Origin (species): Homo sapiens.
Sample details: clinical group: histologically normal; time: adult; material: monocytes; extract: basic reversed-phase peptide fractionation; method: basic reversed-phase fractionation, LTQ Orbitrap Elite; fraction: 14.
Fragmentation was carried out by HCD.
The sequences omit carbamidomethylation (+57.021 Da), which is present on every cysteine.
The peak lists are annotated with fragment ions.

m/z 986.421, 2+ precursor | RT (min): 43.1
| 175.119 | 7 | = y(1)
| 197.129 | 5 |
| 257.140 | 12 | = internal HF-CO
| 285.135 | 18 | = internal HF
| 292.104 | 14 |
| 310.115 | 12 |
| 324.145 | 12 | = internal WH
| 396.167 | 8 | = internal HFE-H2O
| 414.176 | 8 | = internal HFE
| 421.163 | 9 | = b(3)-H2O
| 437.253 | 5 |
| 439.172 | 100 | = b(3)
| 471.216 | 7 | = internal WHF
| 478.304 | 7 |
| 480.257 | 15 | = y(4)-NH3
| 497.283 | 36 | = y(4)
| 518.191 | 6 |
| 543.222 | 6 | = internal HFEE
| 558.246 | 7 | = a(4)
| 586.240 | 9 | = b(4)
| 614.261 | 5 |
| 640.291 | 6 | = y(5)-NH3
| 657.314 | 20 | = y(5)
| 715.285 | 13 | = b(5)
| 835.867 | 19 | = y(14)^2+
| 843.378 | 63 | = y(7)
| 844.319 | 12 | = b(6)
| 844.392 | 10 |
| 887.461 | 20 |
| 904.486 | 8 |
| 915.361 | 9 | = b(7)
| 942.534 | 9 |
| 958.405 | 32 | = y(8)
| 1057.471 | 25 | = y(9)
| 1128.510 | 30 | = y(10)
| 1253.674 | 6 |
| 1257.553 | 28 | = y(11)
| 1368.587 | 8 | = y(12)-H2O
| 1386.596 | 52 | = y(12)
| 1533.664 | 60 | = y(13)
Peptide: DWHFEEAVDGECPPQR
Estimated probability: 99%
Mods: only the fixed ones
Elemental formula: C85H118N24O29S
Calculated monoisotopic mass: 1970.8217 Da
Intensity explained: 85%
Protein: Multifunctional protein CAD (CAD, P27708)
Location: 1363-1378
Taxon: Homo sapiens